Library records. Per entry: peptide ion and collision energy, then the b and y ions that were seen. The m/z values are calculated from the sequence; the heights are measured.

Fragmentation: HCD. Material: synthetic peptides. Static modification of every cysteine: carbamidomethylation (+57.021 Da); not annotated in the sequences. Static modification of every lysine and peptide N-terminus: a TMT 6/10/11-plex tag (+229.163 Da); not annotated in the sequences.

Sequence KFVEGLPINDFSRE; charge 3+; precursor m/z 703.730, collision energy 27
148.0604	2	y1
294.2177	5	b1++
304.1616	1	y2
367.7519	8	b2++
391.1936	1	y3
417.2861	26	b3++
481.8074	28	b4++
489.2380	28	y8++
510.3181	21	b5++
538.2620	32	y4
545.7800	2	y9++
566.8602	100	b6++
587.4281	1	b1
615.3865	4	b7++
653.2889	3	y5
671.9286	11	b8++
728.9500	4	b9++
767.3318	9	y6
786.4635	32	b10++
859.9977	2	b11++
880.4159	2	y7
903.5137	2	b12++
962.6075	1	b4
977.4687	32	y8
1019.6290	2	b5
1090.5527	1	y9
1132.7130	9	b6
1147.5742	5	y10
1276.6168	2	y11
1375.6852	1	y12

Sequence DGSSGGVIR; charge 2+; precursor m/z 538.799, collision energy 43
175.1190	82	y1
288.2030	5	y2
345.1971	16	b1
402.2186	4	b2
489.2506	10	b3
501.3144	7	y5
576.2827	7	b4
588.3464	5	y6
633.3041	16	b5
675.3784	4	y7
690.3256	100	b6
732.3999	70	y8
789.3940	45	b7

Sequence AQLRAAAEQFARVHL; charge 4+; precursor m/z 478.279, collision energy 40
132.1019	17	y1
269.1608	27	y2
301.2073	13	b1
349.7292	18	b4++
368.2292	5	y3
385.2477	10	b5++
420.7663	34	b6++
429.2659	27	b2
456.2849	62	b7++
494.6160	3	y13+++
514.9616	100	b12+++
520.8062	88	b8++
524.3303	7	y4
542.3500	7	b3
547.9844	11	b13+++
584.8354	46	b9++
593.6707	8	b14+++
595.3674	27	y5
658.3696	19	b10++
684.8784	3	y12++
693.8882	21	b11++
742.4359	23	y6
870.4944	5	y7
1040.6050	5	b8
1168.6636	2	b9

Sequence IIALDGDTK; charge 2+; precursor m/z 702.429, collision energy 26
343.2543	64	b1
376.2757	18	y1
456.3383	43	b2
477.3234	100	y2
527.3754	33	b3
640.4595	32	b4
649.3718	91	y4
755.4865	79	b5
764.3987	32	y5
877.4828	30	y6
927.5349	90	b7
948.5200	39	y7
1028.5825	12	b8
1061.6040	58	y8